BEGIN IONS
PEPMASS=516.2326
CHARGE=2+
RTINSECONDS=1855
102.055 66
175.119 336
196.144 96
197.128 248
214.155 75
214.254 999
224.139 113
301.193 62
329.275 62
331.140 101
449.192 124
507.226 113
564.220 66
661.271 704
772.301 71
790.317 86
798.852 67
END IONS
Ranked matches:
1. QLEPDC[Carbamidomethyl]NR, 99%
Modified residues: carbamidomethylation on C6; Elemental formula: C40H66N14O16S; Theoretical neutral mass: 1030.4502 Da; Precursor error: +0.4 ppm; Share of listed intensity explained: 55%; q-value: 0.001; Source protein: Thiamine-binding protein domain-containing protein (NAMH_0933, B9L9M7)
Assigned peaks:
  102.055 E immonium
  175.119 y1
  214.155 a2
  224.139 b2-H2O
  331.140 y5++
  449.192 y3
  507.226 precursor-H2O++
  564.220 y4
  661.271 y5
  772.301 y6-H2O
  790.317 y6

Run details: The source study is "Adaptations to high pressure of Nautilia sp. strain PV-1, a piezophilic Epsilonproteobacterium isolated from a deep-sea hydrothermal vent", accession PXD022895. organism=Nautilia sp. PV-1. Sample details: strain: PV-1; material: cells; genome: NZ_CP026530. Protein cleavage by trypsin. Spectra from Q Exactive HF.